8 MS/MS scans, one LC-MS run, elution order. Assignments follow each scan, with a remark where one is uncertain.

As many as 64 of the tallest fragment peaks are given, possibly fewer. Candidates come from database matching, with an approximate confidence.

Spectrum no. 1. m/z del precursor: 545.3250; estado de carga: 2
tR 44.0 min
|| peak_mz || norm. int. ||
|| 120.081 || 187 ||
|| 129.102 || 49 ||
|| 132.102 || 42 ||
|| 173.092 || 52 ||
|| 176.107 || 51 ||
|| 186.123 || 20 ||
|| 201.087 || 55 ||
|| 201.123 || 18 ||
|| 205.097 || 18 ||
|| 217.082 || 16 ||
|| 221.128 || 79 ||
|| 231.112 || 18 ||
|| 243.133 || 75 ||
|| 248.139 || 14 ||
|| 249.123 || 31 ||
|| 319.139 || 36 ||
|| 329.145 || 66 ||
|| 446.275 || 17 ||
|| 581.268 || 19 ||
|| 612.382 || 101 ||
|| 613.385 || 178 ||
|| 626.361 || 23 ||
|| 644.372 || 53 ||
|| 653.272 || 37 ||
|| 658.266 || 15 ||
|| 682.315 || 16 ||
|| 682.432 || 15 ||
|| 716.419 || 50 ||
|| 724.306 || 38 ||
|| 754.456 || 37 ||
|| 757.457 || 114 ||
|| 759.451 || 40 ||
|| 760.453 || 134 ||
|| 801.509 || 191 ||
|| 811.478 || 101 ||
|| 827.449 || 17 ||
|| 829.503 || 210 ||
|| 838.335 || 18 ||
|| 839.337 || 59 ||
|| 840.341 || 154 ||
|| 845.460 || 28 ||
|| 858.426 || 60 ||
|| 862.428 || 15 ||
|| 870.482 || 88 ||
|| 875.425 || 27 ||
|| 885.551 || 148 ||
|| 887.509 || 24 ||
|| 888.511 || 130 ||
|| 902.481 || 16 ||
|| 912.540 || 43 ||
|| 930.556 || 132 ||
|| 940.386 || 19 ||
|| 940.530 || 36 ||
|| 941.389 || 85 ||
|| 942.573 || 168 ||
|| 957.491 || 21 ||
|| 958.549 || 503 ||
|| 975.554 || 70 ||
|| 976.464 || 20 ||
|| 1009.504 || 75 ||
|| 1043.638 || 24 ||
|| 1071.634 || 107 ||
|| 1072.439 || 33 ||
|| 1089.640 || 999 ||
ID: FGKLRNIEL
ID confidence: very high
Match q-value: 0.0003 | Measured neutral mass: 1088.635 Da
Marked peaks:
ion	m/z
y1 +L	132.102
y5	644.372
y6 +L	757.457
y7 +K	885.551
y8 +G	942.573
b2 +FG	205.097
b4 +KL	446.275
b6 +RN	716.419
b7 +I	829.503
b8 +E	958.549
y2-H2O	243.133
y5-H2O	626.361
b8-H2O	940.530
a7	801.509
a8	930.556
precursor	1089.640
imm F	120.081
Likely also present: AEQFPRQVL, 2+, precursor 544.30. Ions: b2 201.087, b3 329.145, y5 612.382, y6 759.451, y7 887.509

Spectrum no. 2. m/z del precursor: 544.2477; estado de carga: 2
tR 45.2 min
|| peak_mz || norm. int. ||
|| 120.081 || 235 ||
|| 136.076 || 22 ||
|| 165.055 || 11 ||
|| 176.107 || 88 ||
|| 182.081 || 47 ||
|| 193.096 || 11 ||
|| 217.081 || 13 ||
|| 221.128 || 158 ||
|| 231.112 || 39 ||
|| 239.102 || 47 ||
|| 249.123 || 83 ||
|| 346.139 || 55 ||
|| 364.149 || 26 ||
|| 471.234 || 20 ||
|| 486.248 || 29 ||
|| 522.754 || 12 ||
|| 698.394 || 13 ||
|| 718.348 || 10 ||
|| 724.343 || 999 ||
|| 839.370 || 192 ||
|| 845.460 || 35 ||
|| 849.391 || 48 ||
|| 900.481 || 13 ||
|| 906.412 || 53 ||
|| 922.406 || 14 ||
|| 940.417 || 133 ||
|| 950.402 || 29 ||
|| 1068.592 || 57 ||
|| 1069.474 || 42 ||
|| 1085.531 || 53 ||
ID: FTDPRTMGY
ID confidence: very high
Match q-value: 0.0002 | Measured neutral mass: 1086.481 Da
Marked peaks:
ion	m/z
y1 +Y	182.081
y2 +G	239.102
y6	724.343
y7 +D	839.370
y8 +T	940.417
b2 +FT	249.123
b3 +D	364.149
b6 +PRT	718.348
b7 +M	849.391
b8 +G	906.412
y8-H2O	922.406
b2-H2O	231.112
b3-H2O	346.139
a2	221.128
int(TD)	217.081
int(PRTM)	486.248
imm F	120.081
imm Y	136.076

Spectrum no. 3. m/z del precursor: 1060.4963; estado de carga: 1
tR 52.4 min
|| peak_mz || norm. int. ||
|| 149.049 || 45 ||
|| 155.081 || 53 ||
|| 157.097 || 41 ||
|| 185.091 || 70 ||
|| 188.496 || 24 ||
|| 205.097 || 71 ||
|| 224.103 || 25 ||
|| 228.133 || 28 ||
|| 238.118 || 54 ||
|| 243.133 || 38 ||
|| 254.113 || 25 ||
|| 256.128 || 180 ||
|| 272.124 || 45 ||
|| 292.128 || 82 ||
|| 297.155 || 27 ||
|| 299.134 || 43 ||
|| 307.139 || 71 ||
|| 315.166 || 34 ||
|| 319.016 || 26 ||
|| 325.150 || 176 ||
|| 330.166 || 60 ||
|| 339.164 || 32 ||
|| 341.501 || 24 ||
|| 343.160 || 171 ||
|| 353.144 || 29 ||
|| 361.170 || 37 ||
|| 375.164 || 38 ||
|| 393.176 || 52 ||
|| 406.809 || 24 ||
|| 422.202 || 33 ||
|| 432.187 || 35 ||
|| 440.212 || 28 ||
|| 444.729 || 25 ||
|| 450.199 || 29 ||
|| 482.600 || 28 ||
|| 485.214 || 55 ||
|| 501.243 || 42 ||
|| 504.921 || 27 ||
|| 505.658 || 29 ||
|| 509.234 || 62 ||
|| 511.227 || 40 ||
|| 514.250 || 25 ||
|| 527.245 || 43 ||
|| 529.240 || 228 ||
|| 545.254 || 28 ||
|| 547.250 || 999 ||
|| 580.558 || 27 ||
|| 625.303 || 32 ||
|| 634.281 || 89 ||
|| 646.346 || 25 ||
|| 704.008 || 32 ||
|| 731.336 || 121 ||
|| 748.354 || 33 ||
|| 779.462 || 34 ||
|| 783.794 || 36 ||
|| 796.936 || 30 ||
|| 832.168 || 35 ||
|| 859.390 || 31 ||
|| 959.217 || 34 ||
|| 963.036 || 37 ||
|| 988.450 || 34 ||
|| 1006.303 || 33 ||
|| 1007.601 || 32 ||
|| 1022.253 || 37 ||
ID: LESPSPGTSW
ID confidence: very high
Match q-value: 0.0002 | Measured neutral mass: 1059.489 Da
Marked peaks:
ion	m/z
y1 +W	205.097
y2 +S	292.128
y3 +T	393.176
y4 +G	450.199
y5 +P	547.250
y6 +S	634.281
y7 +P	731.336
b2 +LE	243.133
b3 +S	330.166
b5 +PS	514.250
y3-H2O	375.164
y4-H2O	432.187
y5-H2O	529.240
int(PG)	155.081
int(SP-CO)	157.097
int(SP)	185.091
int(PGT-H2O)	238.118
int(SPS-H2O)	254.113
int(PGT)	256.128
int(SPS)	272.124
int(PSPG)	339.164
int(SPGT)	343.160
int(PSPGT)	440.212
int(PSPGTS)	527.245

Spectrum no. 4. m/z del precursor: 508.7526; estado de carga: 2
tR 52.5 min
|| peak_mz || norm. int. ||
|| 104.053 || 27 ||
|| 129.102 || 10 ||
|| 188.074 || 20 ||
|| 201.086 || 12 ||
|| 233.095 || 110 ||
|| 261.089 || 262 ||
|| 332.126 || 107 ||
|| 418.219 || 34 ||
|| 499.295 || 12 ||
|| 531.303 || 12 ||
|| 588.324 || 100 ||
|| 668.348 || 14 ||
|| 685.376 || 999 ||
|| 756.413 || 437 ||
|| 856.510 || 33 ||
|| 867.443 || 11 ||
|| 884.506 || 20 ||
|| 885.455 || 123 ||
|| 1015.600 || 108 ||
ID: MEAPGRGLW
ID confidence: low
Close rivals: EMAPGRGLW (very low)
Measured neutral mass: 1015.491 Da
Marked peaks (top candidate):
ion	m/z
y4	531.303
y5 +G	588.324
y6 +P	685.376
y7 +A	756.413
y8 +E	885.455
b2 +ME	261.089
b3 +A	332.126
y6-NH3	668.348
y8-H2O	867.443
a2	233.095
int(EA)	201.086
imm M	104.053

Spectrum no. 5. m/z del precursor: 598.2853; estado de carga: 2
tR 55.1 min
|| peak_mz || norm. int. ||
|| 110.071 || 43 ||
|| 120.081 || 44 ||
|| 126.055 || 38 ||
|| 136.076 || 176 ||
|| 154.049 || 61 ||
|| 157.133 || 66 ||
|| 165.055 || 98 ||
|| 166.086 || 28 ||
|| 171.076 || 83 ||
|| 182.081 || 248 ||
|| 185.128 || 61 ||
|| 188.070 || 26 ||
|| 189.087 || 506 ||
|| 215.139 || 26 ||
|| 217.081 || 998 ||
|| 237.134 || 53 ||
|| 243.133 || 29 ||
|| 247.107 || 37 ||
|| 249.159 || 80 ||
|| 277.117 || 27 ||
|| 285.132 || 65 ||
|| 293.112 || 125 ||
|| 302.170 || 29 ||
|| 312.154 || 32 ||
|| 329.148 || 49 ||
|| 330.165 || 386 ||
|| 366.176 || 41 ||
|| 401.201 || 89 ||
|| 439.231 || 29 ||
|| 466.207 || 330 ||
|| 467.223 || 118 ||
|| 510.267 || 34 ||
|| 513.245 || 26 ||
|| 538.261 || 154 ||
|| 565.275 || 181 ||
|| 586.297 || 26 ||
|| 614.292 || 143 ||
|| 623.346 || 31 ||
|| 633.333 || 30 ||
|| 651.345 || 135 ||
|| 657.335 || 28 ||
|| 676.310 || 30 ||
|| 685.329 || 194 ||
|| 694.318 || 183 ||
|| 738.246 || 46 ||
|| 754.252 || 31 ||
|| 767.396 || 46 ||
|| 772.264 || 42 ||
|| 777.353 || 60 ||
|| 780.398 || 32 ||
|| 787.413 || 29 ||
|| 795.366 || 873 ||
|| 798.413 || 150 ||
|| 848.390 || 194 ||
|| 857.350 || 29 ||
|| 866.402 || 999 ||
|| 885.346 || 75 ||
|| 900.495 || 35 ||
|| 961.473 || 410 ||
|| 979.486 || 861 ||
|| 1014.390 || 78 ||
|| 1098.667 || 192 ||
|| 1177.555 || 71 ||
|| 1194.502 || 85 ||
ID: SELATEVHFY
ID confidence: very high
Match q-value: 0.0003 | Measured neutral mass: 1194.556 Da
Marked peaks:
ion	m/z
y1 +Y	182.081
y2 +F	329.148
y3 +H	466.207
y4 +V	565.275
y5 +E	694.318
y6 +T	795.366
y7 +A	866.402
y8 +L	979.486
b2 +SE	217.081
b3 +L	330.165
b4 +A	401.201
y5-H2O	676.310
y6-H2O	777.353
y7-H2O	848.390
y8-H2O	961.473
b3-H2O	312.154
a2	189.087
a3	302.170
int(LA-CO)	157.133
int(LA)	185.128
int(EL-CO)	215.139
int(VH)	237.134
int(EL)	243.133
int(HF)	285.132
int(EVH)	366.176
int(TEVH)	467.223
int(EVHF)	513.245
imm H	110.071
imm F	120.081
imm Y	136.076

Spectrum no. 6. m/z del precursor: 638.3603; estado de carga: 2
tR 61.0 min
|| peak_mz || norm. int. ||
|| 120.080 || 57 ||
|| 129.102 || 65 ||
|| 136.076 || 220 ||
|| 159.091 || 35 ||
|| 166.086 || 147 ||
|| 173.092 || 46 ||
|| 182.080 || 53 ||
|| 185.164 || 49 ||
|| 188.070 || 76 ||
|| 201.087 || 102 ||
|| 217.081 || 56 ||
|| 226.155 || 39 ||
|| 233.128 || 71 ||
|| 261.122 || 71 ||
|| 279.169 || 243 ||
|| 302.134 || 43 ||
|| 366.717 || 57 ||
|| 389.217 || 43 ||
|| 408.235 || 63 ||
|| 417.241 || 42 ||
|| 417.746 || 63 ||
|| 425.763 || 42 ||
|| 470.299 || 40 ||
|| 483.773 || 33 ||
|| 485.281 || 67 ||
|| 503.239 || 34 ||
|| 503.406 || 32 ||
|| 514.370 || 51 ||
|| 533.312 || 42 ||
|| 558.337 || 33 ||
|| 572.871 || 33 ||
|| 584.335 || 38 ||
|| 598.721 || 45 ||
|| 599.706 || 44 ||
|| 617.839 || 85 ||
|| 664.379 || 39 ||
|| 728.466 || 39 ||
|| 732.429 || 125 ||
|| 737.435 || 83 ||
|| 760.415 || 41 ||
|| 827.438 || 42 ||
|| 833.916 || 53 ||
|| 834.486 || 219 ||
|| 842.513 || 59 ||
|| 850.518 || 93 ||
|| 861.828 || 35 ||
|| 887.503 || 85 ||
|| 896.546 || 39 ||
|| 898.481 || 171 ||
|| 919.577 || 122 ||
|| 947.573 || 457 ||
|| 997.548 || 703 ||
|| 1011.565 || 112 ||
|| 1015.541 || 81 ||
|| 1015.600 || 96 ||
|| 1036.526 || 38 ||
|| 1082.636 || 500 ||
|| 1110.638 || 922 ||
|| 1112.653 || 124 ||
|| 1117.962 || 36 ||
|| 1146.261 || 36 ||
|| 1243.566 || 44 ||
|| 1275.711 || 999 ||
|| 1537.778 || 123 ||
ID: YPKFKYAVLF
ID confidence: very high
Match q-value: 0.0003 | Measured neutral mass: 1274.706 Da
Marked peaks:
ion	m/z
y1 +F	166.086
y2 +L	279.169
y7	887.503
y8 +K	1015.600
y9 +P	1112.653
b2 +YP	261.122
b3 +K	389.217
b5 +FK	664.379
b6 +Y	827.438
b7 +A	898.481
b8 +V	997.548
b9 +L	1110.638
a2	233.128
a9	1082.636
precursor	1275.711
imm F	120.080
imm Y	136.076

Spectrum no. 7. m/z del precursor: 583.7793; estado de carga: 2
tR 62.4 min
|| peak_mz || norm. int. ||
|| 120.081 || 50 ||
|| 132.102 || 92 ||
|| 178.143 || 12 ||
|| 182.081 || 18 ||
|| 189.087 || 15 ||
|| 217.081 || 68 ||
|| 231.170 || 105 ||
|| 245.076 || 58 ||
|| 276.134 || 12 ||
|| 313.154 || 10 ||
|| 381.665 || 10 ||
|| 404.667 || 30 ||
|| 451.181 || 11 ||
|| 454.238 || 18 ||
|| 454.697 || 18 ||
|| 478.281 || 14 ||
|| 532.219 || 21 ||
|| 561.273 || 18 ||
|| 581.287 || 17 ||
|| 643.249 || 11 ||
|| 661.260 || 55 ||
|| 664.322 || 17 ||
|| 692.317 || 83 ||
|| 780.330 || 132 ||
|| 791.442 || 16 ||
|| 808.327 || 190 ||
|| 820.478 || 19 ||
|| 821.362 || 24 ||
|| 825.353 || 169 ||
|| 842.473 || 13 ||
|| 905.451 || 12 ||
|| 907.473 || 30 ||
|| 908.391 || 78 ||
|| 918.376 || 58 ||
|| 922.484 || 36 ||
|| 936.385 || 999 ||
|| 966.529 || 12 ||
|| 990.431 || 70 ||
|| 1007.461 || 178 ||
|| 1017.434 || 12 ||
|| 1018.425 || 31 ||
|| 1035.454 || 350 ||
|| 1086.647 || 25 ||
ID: DEMREFQVI
ID confidence: very high
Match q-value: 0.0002 | Measured neutral mass: 1165.544 Da
Marked peaks:
ion	m/z
y1 +I	132.102
y2 +V	231.170
y6	791.442
y7 +M	922.484
b2 +DE	245.076
b4 +MR	532.219
b5 +E	661.260
b6 +F	808.327
b6^2	404.667
b7 +Q	936.385
b8 +V	1035.454
y7-NH3	905.451
b5-H2O	643.249
b7-H2O	918.376
b8-NH3	1018.425
a2	217.081
a6	780.330
a7	908.391
a8	1007.461
int(FQ)	276.134
int(REFQ)	561.273
imm F	120.081

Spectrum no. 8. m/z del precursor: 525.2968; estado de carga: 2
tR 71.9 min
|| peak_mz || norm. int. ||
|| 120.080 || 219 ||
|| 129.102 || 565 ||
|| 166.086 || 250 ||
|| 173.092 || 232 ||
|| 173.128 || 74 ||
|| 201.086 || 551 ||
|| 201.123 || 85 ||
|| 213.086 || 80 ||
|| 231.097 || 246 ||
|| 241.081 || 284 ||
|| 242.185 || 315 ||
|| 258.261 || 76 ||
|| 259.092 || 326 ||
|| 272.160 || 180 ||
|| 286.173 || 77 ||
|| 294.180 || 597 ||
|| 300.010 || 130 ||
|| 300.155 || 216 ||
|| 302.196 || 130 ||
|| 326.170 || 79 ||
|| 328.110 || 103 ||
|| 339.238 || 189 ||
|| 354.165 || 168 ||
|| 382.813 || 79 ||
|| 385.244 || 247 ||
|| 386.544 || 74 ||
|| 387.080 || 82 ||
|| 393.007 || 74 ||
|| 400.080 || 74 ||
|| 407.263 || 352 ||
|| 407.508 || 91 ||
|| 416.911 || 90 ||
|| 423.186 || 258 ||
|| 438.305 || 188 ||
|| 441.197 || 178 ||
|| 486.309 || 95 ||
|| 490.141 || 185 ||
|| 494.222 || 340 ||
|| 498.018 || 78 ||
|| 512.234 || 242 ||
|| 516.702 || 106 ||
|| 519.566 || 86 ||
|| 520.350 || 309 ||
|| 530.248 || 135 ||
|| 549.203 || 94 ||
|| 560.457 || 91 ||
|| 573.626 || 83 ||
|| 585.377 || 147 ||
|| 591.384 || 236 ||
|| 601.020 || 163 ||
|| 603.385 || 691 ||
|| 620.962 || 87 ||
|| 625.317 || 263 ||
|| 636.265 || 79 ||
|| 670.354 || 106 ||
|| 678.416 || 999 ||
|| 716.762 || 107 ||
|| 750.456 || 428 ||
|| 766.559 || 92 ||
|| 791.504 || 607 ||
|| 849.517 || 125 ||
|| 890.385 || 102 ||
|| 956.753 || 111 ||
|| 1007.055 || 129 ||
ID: EELSAILKF
ID confidence: very high
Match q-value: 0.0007 | Measured neutral mass: 1048.579 Da
Marked peaks:
ion	m/z
y1 +F	166.086
y2 +K	294.180
y3 +L	407.263
y4 +I	520.350
y5 +A	591.384
y6 +S	678.416
y7 +L	791.504
b2 +EE	259.092
b5 +LSA	530.248
b2-H2O	241.081
b3-H2O	354.165
b4-H2O	441.197
b5-H2O	512.234
b6-H2O	625.317
a2	231.097
int(LS-CO)	173.128
int(LS)	201.123
int(LK)	242.185
int(LSA)	272.160
int(LSAI)	385.244
imm F	120.080
Likely also present: AEVFPLKVF, 2+, precursor 525.31. Ions: b2 201.086, b3 300.155, y5 603.385, y6 750.456, y7 849.517

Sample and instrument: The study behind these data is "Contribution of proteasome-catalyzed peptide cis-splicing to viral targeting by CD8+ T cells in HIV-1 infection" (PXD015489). The material is from Homo sapiens. The peptides under study were measured in the absence of a protease digestion step. The instrument in this experiment was Orbitrap Fusion Lumos.